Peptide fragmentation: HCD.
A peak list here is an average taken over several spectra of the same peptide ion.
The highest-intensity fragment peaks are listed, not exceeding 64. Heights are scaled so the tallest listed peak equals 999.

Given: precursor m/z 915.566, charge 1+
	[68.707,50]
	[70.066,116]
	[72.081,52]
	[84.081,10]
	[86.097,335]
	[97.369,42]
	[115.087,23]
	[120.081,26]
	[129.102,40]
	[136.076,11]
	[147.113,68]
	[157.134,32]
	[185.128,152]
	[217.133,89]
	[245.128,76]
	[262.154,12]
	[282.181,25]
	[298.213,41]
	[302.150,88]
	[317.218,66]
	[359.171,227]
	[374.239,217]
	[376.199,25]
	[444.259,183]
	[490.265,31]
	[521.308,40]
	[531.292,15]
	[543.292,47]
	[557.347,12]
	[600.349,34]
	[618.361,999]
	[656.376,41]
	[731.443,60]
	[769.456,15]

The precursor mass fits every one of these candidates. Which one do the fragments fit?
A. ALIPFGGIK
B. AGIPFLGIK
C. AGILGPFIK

A fits best. Matching the b and y ions to the spectrum gives 10 for A, 4 for B and 3 for C.

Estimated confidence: 0.99
Fragment ions: 70.066 -> P immonium; 84.081 -> K-NH3 immonium; 86.097 -> L/I immonium; 120.081 -> F immonium; 129.102 -> y1-H2O; 147.113 -> y1; 157.134 -> a2; 185.128 -> b2; 217.133 -> PF-CO internal; 245.128 -> PF internal; 298.213 -> b3; 302.150 -> PFG internal; 317.218 -> y3; 359.171 -> PFGG internal; 374.239 -> y4; 521.308 -> y5; 618.361 -> y6; 656.376 -> b7; 731.443 -> y7; 769.456 -> b8